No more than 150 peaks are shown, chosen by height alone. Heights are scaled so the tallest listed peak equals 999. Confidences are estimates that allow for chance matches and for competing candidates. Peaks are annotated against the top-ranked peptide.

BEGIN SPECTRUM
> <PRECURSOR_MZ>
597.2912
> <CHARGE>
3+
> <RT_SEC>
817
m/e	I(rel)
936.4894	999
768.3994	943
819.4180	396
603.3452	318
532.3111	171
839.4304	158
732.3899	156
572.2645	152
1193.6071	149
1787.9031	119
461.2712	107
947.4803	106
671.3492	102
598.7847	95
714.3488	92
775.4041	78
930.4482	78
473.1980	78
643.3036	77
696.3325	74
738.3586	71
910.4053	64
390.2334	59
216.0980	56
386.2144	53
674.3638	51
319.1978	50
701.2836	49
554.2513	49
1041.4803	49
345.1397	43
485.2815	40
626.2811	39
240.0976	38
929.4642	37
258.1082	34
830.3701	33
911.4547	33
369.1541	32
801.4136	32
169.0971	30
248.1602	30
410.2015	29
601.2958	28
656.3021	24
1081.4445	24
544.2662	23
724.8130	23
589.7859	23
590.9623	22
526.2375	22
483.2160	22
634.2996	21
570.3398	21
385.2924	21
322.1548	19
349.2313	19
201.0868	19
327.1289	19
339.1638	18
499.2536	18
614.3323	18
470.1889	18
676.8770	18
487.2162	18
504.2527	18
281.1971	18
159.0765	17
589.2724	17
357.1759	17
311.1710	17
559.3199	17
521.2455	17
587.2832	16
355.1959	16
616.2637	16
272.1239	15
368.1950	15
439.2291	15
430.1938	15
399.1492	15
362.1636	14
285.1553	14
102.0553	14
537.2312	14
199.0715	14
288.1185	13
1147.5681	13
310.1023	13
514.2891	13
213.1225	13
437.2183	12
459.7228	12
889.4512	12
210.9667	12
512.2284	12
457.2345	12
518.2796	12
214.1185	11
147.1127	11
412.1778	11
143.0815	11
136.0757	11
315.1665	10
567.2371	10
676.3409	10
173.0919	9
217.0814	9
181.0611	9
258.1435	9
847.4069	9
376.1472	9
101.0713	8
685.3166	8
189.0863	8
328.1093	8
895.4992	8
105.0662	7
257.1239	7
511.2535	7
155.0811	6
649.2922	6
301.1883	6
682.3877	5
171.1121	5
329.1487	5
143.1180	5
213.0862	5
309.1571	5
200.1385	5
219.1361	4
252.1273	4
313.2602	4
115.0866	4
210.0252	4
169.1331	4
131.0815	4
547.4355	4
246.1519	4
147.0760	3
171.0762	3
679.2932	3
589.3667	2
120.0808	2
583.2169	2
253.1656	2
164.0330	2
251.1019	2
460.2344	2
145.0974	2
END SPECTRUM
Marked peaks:
819.4180: y9
603.3452: y7
532.3111: y6
732.3899: y8
572.2645: b5
461.2712: y5
947.4803: y10
714.3488: b7
930.4482: y10-NH3
473.1980: b4
643.3036: b6
696.3325: b7-H2O
390.2334: y4
216.0980: b2
319.1978: y3
554.2513: b5-H2O
345.1397: b3
626.2811: b6-NH3
929.4642: y10-H2O
801.4136: y9-H2O
248.1602: y2
327.1289: b3-H2O
339.1638: int. EQV-H2O
357.1759: int. EQV
272.1239: int. AAE
285.1553: int. AAAA
102.0553: immonium E
199.0715: b2-NH3
288.1185: int. SEA
1147.5681: y12
214.1185: int. AAA
147.1127: y1
315.1665: int. AAAT
258.1435: y6-NH3 2+
101.0713: immonium Q
328.1093: b3-NH3
301.1883: y3-H2O
Call: SQEQVAAEQSEAAAAATK (confidence 0.99)
Explained intensity: 36%; Backbone bonds with an ion: 16 of 17; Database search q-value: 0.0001; Protein match: PB1 domain-containing protein (CHLRE_10g430501v5, A0A2K3D9U2); Organism: Chlamydomonas reinhardtii; Precursor neutral mass: 1788.852 Da; Residues whose order the peaks leave open: S1-Q2
Probable second peptide in the scan: SAVPAPGEVPNR [z=2] - b2 159.0765, b4 355.1959, y3 386.2144, y4 485.2815, y6 671.3492, y7 768.3994, y8 839.4304, y9 936.4894

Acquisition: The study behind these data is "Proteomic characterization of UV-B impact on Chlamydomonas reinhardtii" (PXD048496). This one is from Chlamydomonas reinhardtii. Sample details: material: cells, membrane-enriched pellet; treatment: UV-B; time: 16 h; medium: High Salt Medium. Proteins were proteolysed with trypsin. Instrument used: Q Exactive HF.